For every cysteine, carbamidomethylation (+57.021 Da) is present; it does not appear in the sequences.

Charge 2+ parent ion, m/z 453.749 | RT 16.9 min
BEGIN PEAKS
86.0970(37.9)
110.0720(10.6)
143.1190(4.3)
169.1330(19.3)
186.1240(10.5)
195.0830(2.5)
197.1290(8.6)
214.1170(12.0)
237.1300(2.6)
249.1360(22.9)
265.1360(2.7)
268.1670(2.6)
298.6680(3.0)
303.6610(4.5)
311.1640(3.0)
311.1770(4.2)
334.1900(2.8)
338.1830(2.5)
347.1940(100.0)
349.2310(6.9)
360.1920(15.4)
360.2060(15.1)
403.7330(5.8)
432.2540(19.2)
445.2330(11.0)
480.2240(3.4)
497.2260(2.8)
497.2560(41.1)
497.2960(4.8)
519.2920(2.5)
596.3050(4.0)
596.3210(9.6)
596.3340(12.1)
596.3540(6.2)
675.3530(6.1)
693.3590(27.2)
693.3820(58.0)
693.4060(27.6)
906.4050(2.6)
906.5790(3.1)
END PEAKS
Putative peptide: (+43.01)-GLPVHGQR, highly likely, 85%; alternatively something unlisted, less likely, 15%
PTMs: carbamylation on the N-terminus | Intensity explained: 69% | Bonds covered: 5 of 7 | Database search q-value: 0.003 | Precursor neutral mass: 905.483 Da | Order not fixed by the main ion series: G6-R8
Ion assignments:
- 86.0970: immonium L/I
- 110.0720: immonium H
- 169.1330: int PV-CO
- 186.1240: a2
- 197.1290: int PV
- 214.1170: b2
- 249.1360: y4(2+)
- 298.6680: y5(2+)
- 311.1770: b3
- 334.1900: int PVH
- 347.1940: y6(2+)
- 360.2060: y3
- 403.7330: y7(2+)
- 445.2330: prec-NH3(2+)
- 480.2240: y4-NH3
- 497.2560: y4
- 596.3210: y5
- 693.3820: y6

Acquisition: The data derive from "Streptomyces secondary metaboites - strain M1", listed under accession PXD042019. The sample was prepared from Streptomyces globisporus. A Streptomyces globisporus isolate (strain M1) from the rhizosphere of a traditional medicinal plant was characterised as a source of antimicrobial secondary metabolites. Its intracellular proteome from mycelium of a three-day broth culture was profiled by a single label-free shotgun proteomics run. Sample conditions: strain: M1 (rhizosphere isolate); material: mycelium (intracellular proteins); time: 3 days; extract: tryptic/Lys-C peptides of TCA-precipitated protein. The enzyme used for digestion was trypsin. MS/MS acquired on TripleTOF 5600.